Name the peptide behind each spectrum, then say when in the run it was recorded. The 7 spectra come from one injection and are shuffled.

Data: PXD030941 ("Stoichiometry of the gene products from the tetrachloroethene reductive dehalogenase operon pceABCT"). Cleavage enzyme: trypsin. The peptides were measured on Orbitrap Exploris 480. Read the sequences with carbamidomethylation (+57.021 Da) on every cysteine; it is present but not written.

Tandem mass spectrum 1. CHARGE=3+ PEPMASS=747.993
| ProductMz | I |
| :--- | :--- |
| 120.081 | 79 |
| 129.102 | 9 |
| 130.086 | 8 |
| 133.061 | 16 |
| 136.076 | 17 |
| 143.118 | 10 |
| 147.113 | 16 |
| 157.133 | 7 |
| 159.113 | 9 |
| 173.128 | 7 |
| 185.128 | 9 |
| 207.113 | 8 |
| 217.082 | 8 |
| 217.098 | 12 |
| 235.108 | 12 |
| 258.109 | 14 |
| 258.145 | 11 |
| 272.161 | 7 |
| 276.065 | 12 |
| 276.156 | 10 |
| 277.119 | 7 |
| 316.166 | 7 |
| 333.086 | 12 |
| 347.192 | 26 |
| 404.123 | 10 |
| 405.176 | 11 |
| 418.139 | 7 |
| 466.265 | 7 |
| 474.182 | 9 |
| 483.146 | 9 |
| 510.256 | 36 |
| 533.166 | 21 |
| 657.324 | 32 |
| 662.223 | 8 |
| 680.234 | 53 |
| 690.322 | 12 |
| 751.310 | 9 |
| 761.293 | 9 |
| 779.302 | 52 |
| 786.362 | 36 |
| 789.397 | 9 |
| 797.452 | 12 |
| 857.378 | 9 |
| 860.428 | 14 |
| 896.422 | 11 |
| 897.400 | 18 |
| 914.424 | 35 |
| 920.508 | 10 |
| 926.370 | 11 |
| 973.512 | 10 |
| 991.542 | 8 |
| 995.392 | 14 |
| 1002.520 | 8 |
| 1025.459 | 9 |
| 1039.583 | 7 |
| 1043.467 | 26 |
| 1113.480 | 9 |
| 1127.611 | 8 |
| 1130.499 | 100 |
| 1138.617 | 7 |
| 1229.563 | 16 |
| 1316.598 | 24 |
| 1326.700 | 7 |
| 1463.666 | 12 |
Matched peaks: y1 +K = 147.113, y2 +E = 276.156, y3 +A = 347.192, y4 +Y = 510.256, y5 +F = 657.324, y6 +E = 786.362, y7 +Q = 914.424, y8 +E = 1043.467, y9 +S = 1130.499, y10 +V = 1229.563, y11 +S = 1316.598, y12 +F = 1463.666, b2 +DC = 276.065, b3 +G = 333.086, b4 +A = 404.123, b5 +E = 533.166, b6 +F = 680.234, b7 +V = 779.302, b8 +F = 926.370, y1-H2O = 129.102, y1-NH3 = 130.086, y2-H2O = 258.145, y7-H2O = 896.422, y7-NH3 = 897.400, y8-H2O = 1025.459, y9-NH3 = 1113.480, b6-H2O = 662.223, b7-H2O = 761.293, b9-H2O = 995.392, a7 = 751.310, internal-FS-CO = 207.113, internal-SE = 217.082, internal-FS-H2O = 217.098, internal-FS = 235.108, internal-EQ = 258.109, internal-EF = 277.119, internal-QEF = 405.176, internal-CGAE = 418.139, internal-SEQE = 474.182, imm(F) = 120.081, imm(Y) = 136.076
Candidate peptides:
1) DCGAEFVFSVSEQEFYAEK (very high, 99%)
RT: 71.6 min

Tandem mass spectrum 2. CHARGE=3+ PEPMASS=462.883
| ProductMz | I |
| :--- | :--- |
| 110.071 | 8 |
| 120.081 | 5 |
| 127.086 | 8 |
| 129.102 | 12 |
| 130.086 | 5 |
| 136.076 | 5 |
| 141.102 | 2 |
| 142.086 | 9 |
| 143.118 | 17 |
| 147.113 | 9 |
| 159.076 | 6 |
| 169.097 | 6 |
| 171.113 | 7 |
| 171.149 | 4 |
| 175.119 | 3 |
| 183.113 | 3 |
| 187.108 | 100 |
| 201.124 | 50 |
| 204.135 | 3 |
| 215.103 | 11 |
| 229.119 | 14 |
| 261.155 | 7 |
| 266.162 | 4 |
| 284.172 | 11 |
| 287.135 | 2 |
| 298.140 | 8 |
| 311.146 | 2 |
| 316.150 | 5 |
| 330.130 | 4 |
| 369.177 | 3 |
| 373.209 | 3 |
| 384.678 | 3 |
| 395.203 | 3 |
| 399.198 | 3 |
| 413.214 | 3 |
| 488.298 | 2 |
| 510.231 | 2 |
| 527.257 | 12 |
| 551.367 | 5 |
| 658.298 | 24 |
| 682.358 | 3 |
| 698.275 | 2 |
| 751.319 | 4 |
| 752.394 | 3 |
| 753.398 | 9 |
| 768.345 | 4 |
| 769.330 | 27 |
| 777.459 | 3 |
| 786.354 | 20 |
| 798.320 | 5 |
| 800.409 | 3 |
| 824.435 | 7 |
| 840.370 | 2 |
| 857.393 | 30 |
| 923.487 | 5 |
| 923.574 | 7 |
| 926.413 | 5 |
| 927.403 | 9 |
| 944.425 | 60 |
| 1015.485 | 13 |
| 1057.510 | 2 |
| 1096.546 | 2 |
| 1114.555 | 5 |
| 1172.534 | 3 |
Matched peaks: y1 +K = 147.113, y2 +H = 284.172, y3 +E = 413.214, y4 +N = 527.257, y5 +M = 658.298, y6 +Q = 786.354, y7 +A = 857.393, y8 +S = 944.425, y9 +L = 1057.510, y10 +D = 1172.534, b2 +DV = 215.103, b3 +D = 330.130, y1-H2O = 129.102, y1-NH3 = 130.086, y2-H2O = 266.162, y3-H2O = 395.203, y4-NH3 = 510.231, y6-H2O = 768.345, y6-NH3 = 769.330, y6-H2O 2+ = 384.678, y7-NH3 = 840.370, y8-H2O = 926.413, y8-NH3 = 927.403, a2 = 187.108, internal-SA = 159.076, internal-LS-H2O = 183.113, internal-LS = 201.124, internal-DL = 229.119, internal-SAQ = 287.135, internal-DLS-H2O = 298.140, internal-DLS = 316.150, imm(H) = 110.071
Candidate peptides:
1) DVDLSAQMNEHK (very high, 99%)
RT: 46.1 min

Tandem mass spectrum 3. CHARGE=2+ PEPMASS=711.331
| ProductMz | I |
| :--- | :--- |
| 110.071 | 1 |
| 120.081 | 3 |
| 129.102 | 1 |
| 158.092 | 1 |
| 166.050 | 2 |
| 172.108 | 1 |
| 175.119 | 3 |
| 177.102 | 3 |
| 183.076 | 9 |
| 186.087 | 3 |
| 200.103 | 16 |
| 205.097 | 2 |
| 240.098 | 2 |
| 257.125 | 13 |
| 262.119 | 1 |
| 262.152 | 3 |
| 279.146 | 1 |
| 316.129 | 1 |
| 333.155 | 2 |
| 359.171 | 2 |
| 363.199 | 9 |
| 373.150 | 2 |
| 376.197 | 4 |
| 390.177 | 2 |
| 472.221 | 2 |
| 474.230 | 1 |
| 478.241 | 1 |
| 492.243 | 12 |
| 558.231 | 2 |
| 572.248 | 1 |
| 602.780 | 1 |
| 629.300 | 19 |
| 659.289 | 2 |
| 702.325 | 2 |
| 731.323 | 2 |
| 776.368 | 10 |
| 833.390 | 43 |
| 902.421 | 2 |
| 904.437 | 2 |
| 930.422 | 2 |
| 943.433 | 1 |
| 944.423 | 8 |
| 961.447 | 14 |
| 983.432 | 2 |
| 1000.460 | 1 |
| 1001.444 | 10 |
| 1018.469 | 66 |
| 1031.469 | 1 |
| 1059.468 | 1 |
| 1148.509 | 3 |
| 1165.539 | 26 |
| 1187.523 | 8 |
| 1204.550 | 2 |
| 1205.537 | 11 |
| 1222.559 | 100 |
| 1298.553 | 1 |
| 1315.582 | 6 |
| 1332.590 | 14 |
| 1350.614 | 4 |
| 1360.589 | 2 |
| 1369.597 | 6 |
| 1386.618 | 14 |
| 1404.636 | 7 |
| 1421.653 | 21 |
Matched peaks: y1 +R = 175.119, y2 +S = 262.152, y3 +T = 363.199, y4 +E = 492.243, y5 +H = 629.300, y6 +F = 776.368, y7 +G = 833.390, y8 +Q = 961.447, y9 +G = 1018.469, y10 +F = 1165.539, y11 +G = 1222.559, y12 +Q = 1350.614, b2 +AQ = 200.103, b3 +G = 257.125, b9 = 930.422, b10 +E = 1059.468, y1-NH3 = 158.092, y4-H2O = 474.230, y8-H2O = 943.433, y8-NH3 = 944.423, y8-H2O 2+ = 472.221, y9-H2O = 1000.460, y9-NH3 = 1001.444, y10-NH3 = 1148.509, y11-H2O = 1204.550, y11-NH3 = 1205.537, y11-H2O 2+ = 602.780, b2-NH3 = 183.076, b3-NH3 = 240.098, b6-NH3 = 572.248, a2 = 172.108, a9 = 902.421, a10 = 1031.469, prec-H2O 2+ = 702.325, prec = 1421.653, internal-GF-CO = 177.102, internal-QG = 186.087, internal-GF = 205.097, internal-GFG = 262.119, internal-QGF = 333.155, internal-QGFG = 390.177, imm(H) = 110.071, imm(F) = 120.081
Candidate peptides:
1) AQGFGQGFHETSR (very high, 99%)
RT: 42.8 min

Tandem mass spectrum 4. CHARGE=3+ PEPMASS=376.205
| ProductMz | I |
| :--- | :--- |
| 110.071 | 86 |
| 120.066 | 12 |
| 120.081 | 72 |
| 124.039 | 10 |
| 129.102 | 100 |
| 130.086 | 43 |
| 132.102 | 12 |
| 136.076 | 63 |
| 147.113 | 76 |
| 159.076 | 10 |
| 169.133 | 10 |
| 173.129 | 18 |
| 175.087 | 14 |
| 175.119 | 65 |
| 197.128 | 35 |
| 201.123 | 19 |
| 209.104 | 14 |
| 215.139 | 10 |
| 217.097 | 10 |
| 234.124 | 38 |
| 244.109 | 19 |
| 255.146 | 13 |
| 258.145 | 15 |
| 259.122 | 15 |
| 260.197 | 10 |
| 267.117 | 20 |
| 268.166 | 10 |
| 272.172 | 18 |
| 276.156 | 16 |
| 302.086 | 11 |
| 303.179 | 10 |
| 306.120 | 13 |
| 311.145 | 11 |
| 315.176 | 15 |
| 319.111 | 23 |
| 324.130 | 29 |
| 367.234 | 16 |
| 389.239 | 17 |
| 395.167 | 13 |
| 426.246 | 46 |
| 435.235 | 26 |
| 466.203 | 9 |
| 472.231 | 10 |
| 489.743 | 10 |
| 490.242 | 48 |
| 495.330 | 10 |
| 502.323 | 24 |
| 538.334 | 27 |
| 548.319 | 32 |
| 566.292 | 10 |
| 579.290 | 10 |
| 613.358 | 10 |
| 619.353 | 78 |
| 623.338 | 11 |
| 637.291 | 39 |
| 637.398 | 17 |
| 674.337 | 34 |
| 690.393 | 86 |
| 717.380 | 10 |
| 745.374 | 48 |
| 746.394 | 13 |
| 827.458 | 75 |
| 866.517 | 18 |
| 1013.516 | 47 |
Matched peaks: y1 +R = 175.119, y2 +P = 272.172, y3 +Y = 435.235, y4 +I = 548.319, y5 +A = 619.353, y6 +A = 690.393, y7 +H = 827.458, y9 +GE = 1013.516, b6 = 579.290, y2-NH3 = 255.146, b5-H2O = 490.242, internal-GEH-H2O = 306.120, internal-GEH = 324.130, internal-GEHA = 395.167, imm(H) = 110.071, imm(Y) = 136.076
Candidate peptides:
1) IGEHAAIYPR (very high, 99%)
RT: 43.6 min

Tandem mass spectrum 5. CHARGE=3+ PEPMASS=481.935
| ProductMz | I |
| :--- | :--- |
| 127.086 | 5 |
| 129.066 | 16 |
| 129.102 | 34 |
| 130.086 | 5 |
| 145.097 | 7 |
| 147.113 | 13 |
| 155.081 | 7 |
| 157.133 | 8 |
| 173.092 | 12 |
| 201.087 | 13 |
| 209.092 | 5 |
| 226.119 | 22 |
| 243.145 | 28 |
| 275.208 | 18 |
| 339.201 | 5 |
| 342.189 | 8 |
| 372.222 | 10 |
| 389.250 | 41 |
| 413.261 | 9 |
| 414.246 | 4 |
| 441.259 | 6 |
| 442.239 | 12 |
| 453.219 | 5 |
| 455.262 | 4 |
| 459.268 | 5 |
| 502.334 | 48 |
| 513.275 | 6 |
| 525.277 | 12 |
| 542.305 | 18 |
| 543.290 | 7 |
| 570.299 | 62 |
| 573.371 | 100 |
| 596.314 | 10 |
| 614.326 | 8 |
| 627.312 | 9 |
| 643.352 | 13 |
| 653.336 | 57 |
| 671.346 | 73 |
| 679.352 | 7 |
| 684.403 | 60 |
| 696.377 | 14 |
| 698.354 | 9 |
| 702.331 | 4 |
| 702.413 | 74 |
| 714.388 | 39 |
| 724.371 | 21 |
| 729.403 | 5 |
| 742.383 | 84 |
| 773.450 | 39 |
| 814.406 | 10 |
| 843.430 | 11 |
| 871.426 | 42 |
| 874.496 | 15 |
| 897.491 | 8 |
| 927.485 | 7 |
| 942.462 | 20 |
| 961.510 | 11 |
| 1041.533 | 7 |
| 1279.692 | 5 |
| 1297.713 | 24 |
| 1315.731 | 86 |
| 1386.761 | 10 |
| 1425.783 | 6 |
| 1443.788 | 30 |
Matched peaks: y1 +K = 147.113, y2 +K = 275.208, y3 +N = 389.250, y4 +I = 502.334, y5 +A = 573.371, y6 +E = 702.413, y7 +A = 773.450, y8 +T = 874.496, y12 = 1315.731, y13 +A = 1386.761, b2 +GA = 129.066, b4 +GR = 342.189, b5 +V = 441.259, b6 +E = 570.299, b7 +T = 671.346, b8 +A = 742.383, b9 +E = 871.426, b10 +A = 942.462, y1-H2O = 129.102, y1-NH3 = 130.086, y3-NH3 = 372.222, y6-H2O = 684.403, y10-NH3 2+ = 543.290, y12-H2O = 1297.713, b7-H2O = 653.336, b8-H2O = 724.371, a5 = 413.261, a6 = 542.305, a7 = 643.352, a8 = 714.388, a9 = 843.430, prec = 1443.788, internal-TA-CO = 145.097, internal-TA-H2O = 155.081, internal-TA = 173.092, internal-AE = 201.087, internal-NK = 243.145, internal-GRVE = 442.239
Candidate peptides:
1) GAGRVETAEAINKK (very high, 99%)
RT: 33.5 min

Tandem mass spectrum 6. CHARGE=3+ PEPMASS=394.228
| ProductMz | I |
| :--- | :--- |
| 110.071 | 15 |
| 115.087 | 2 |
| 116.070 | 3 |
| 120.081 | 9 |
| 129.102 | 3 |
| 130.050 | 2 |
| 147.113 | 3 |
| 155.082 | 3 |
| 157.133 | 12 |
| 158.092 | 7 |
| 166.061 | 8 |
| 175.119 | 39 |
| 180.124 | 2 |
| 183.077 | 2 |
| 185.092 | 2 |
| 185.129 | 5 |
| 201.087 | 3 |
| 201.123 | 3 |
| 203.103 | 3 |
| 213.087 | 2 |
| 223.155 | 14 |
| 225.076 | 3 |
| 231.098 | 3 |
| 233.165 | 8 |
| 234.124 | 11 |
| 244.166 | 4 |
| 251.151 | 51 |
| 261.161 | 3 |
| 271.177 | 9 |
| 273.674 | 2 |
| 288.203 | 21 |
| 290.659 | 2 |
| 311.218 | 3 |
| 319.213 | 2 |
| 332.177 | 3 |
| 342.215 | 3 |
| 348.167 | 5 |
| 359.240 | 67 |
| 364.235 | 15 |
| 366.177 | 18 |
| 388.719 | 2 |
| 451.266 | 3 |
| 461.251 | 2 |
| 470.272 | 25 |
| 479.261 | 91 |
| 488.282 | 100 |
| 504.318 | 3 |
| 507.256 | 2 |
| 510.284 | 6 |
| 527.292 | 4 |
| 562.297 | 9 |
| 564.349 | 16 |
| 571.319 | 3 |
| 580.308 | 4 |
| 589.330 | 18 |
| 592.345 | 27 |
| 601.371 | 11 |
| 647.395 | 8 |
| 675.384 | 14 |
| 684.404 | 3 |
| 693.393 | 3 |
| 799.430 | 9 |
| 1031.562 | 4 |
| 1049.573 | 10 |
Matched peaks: y1 +R = 175.119, y2 +L = 288.203, y3 +A = 359.240, y3 2+ = 180.124, y4 +E = 488.282, y5 +T = 589.330, b2 +LH = 251.151, b3 +I = 364.235, b4 +D = 479.261, b5 +L = 592.345, b6 +T = 693.393, y1-NH3 = 158.092, y2-NH3 = 271.177, y3-NH3 = 342.215, y4-H2O = 470.272, y5-H2O = 571.319, y6-H2O = 684.404, y7-H2O = 799.430, y9-H2O = 1049.573, b4-H2O = 461.251, b6-H2O = 675.384, a2 = 223.155, a4 = 451.266, a5 = 564.349, internal-AL-CO = 157.133, internal-EA-H2O = 183.077, internal-AL = 185.129, internal-EA = 201.087, internal-TE-CO = 203.103, internal-TE-H2O = 213.087, internal-TE = 231.098, internal-HID = 366.177, imm(H) = 110.071
Candidate peptides:
1) LHIDLTEALR (very high, 99%)
RT: 60.8 min

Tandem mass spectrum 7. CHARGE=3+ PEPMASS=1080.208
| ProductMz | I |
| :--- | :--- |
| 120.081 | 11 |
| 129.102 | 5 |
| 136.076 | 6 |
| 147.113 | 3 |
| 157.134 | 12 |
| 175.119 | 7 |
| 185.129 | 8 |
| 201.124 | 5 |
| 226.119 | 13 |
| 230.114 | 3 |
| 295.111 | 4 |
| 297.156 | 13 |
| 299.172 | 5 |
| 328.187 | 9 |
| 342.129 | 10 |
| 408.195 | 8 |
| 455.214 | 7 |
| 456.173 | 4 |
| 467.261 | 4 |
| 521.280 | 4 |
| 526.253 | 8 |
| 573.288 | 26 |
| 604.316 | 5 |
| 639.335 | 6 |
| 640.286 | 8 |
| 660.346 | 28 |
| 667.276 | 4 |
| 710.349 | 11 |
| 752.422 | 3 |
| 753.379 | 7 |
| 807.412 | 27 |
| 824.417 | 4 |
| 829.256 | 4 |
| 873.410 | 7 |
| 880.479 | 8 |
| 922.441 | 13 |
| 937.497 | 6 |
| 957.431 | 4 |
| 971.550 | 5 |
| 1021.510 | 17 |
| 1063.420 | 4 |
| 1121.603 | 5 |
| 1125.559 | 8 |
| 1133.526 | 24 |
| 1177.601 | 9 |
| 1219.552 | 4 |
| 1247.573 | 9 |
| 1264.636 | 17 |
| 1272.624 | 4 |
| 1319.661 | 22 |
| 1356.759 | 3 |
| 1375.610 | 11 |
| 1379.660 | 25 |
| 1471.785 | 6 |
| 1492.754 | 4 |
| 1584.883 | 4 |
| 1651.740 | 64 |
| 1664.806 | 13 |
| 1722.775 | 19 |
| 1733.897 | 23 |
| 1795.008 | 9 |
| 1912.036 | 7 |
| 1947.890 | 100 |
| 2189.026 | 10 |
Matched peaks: y1 +K = 147.113, y5 = 573.288, y6 +H = 710.349, y7 +Y = 873.410, y9 +PY = 1133.526, y10 +N = 1247.573, y14 = 1651.740, y15 +A = 1722.775, y17 +PQ = 1947.890, y20 +AGL = 2189.026, b2 +AL = 185.129, b3 +N = 299.172, b7 = 753.379, b8 +A = 824.417, b9 +L = 937.497, y1-H2O = 129.102, y2-NH3 = 201.124, a2 = 157.134, internal-PQ = 226.119, internal-PQA = 297.156, internal-PDE = 342.129, internal-PDEI = 455.214, internal-NPDE = 456.173, internal-PDEIA = 526.253, internal-PDEIAL = 639.335, imm(Y) = 136.076
Candidate peptides:
1) ALNPDEIALLAGLPQAPSGYNPYYHPEEAK (very high, 99%)
RT: 72.1 min